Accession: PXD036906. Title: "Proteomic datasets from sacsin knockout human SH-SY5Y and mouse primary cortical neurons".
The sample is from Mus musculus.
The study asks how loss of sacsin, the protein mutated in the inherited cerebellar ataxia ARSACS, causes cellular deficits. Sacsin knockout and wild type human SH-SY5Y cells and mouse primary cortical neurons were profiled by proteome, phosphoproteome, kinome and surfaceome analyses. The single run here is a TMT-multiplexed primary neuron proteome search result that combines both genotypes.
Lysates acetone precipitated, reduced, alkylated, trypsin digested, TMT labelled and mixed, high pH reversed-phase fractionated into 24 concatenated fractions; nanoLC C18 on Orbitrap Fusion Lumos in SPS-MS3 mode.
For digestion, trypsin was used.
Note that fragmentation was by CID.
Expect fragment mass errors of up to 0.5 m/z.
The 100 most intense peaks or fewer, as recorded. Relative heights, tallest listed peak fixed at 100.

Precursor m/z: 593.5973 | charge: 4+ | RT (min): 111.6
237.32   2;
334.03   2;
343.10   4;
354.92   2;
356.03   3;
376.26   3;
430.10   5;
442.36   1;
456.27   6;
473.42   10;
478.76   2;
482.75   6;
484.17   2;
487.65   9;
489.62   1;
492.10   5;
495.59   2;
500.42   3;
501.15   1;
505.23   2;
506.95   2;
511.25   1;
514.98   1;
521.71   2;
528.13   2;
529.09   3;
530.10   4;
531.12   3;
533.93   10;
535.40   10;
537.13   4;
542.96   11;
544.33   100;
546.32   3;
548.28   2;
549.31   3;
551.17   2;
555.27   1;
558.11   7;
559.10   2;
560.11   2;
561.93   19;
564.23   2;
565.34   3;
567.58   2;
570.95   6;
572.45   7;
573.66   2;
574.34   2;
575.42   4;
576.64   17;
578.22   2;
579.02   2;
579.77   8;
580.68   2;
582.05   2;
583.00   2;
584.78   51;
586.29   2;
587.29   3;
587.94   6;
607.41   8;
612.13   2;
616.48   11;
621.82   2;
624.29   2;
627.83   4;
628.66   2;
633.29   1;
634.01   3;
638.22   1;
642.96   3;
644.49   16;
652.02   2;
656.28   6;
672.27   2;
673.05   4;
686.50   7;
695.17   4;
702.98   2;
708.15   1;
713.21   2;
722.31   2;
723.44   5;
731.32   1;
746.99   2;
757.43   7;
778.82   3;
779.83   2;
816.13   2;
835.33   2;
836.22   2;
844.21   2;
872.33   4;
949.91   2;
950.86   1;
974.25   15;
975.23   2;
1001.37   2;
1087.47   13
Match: (+229.16)-LLYDTFSAFGVILQTPK(+229.16), 0.90
Modified residues: a TMT 6/10/11-plex tag on the N-terminus and a TMT 6/10/11-plex tag on K17
Calculated monoisotopic mass: 2370.3605 Da
Precursor mass error: -0.2 ppm
Backbone bonds with an ion: 5 of 16
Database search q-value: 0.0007
Protein match: Splicing factor 3B subunit 4 (Sf3b4, Q8QZY9)
Protein's organism: Mus musculus
Precursor neutral mass: 2370.360 Da
Peak identities: y1 376.26 | y2 473.42 | y8²⁺ 542.96 | y9²⁺ 616.48 | y10²⁺ 652.02 | b7²⁺ 535.40 | b9²⁺ 644.49 | y8-H2O²⁺ 533.93 | y9-H2O²⁺ 607.41 | b8-H2O²⁺ 561.93